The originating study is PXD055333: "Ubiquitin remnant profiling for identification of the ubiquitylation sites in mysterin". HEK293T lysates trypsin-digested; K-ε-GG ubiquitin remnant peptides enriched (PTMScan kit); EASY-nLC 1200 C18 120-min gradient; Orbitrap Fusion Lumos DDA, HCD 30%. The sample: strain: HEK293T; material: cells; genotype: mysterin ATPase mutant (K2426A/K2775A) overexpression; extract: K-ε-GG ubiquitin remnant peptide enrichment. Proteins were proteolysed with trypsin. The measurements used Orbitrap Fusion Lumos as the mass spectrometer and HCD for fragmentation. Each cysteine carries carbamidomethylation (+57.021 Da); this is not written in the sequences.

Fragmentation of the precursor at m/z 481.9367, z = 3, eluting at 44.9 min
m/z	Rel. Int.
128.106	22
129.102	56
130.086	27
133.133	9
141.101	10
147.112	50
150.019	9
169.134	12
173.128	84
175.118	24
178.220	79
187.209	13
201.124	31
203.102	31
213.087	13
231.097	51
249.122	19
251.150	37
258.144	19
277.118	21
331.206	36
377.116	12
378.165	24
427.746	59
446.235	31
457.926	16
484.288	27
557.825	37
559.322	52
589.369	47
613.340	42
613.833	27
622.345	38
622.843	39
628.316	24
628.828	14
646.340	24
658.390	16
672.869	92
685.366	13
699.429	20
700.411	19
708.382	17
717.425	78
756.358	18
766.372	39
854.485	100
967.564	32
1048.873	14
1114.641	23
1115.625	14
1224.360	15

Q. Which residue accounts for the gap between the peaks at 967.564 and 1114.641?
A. Peak-to-peak difference 147.077; matches phenylalanine (F), residue mass 147.068.

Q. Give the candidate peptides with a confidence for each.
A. VTEFLHQSK[+114.0429]LK, firm, 99%

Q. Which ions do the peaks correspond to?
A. 147.112 -> y1, 589.369 -> y4, 717.425 -> y5, 854.485 -> y6, 427.746 -> y6++, 967.564 -> y7, 484.288 -> y7++, 1114.641 -> y8, 557.825 -> y8++, 622.345 -> y9++, 672.869 -> y10++, 201.124 -> b2, 129.102 -> y1-H2O, 130.086 -> y1-NH3, 613.340 -> y9-H2O++, 613.833 -> y9-NH3++, 173.128 -> a2, 203.102 -> internal TE-CO, 213.087 -> internal TE-H2O, 231.097 -> internal TE, 249.122 -> internal EF-CO, 251.150 -> internal LH, 277.118 -> internal EF, 378.165 -> internal TEF, 622.843 -> y9++ isotope

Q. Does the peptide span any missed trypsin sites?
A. No.